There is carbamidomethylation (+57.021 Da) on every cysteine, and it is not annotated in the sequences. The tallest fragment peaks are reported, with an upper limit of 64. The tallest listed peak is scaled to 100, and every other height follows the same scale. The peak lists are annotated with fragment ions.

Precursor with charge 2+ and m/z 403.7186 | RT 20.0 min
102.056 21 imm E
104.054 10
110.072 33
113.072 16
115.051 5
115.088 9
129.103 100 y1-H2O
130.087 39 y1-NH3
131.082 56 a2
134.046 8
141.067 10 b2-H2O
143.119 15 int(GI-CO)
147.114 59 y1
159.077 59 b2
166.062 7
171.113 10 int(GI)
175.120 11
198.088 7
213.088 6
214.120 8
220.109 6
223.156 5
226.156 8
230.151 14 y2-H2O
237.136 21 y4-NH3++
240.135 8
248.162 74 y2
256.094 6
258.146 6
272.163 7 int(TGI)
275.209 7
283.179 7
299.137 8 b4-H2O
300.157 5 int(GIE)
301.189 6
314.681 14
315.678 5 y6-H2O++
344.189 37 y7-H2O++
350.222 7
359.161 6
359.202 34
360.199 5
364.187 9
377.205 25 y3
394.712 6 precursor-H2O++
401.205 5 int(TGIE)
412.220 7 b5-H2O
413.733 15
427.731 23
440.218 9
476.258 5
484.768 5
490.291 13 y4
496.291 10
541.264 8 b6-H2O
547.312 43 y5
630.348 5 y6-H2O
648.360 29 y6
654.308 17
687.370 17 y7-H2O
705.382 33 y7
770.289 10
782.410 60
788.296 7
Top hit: TGTGIETK, 0.99
Modified residues: none | Elemental formula: C33H59N9O14 | Calculated mass: 805.4181 Da | Intensity explained: 64% | Cleavages seen: 7 of 7 | Protein match: Probable electron transfer flavoprotein subunit beta (CAALFM_CR09510CA, A0A1D8PTZ6) | Location: 26-33 | Order not shown by the fragments: none

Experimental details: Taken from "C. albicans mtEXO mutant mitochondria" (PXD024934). Sample: Candida albicans. The sample: material: isolated mitochondria; extract: FASP trypsin digest. Digestion was done with trypsin. Data were collected with HCD fragmentation on LTQ Orbitrap Elite.